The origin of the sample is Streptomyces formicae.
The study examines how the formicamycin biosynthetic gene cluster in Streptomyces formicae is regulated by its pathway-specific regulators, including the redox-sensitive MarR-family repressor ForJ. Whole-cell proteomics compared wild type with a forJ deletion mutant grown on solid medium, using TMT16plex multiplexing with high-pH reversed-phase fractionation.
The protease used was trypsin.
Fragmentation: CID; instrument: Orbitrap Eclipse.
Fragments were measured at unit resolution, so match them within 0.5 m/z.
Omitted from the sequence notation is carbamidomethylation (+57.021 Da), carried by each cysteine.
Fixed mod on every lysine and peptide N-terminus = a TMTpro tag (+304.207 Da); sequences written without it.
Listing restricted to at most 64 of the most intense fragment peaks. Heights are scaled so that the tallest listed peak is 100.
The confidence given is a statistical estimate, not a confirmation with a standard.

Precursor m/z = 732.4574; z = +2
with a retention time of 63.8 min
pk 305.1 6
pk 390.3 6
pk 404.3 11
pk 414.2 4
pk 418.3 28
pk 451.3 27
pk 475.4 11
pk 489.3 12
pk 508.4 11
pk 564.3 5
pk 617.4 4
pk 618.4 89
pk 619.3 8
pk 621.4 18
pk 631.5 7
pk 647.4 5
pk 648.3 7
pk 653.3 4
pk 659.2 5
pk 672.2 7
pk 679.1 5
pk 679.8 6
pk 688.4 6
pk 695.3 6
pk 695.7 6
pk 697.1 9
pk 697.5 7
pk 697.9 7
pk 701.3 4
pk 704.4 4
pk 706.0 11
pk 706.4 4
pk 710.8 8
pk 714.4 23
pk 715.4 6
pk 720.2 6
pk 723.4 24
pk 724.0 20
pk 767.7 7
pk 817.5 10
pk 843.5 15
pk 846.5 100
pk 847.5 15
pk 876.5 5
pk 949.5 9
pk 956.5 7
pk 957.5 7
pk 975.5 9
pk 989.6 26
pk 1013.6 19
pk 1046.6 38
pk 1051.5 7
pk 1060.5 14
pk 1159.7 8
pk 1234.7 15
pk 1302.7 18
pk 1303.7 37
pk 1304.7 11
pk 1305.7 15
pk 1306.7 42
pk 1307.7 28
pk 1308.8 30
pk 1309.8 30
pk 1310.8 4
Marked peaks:
y1+	451.3
y2+	564.3
y3+	621.4
y5+	846.5
y6+	975.5
y7+	1046.6
b1+	418.3
b2+	489.3
b3+	618.4
b4+	715.4
b5+	843.5
b7+	1013.6
b4-H2O+	697.5
a1+	390.3
prec-H2O++	723.4
b3+ isotope	619.3
y5+ isotope	847.5
Shortlist:
1. LAEPQGLK, 0.99
Modifications: only the fixed ones; Theoretical neutral mass: 1462.9005 Da; Intensity explained: 44%; Bond coverage: 7 of 7; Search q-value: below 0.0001; Protein match: L-proline glycine betaine binding ABC transporter protein ProX (KY5_4464, A0A291QCY5); Residues: 130-137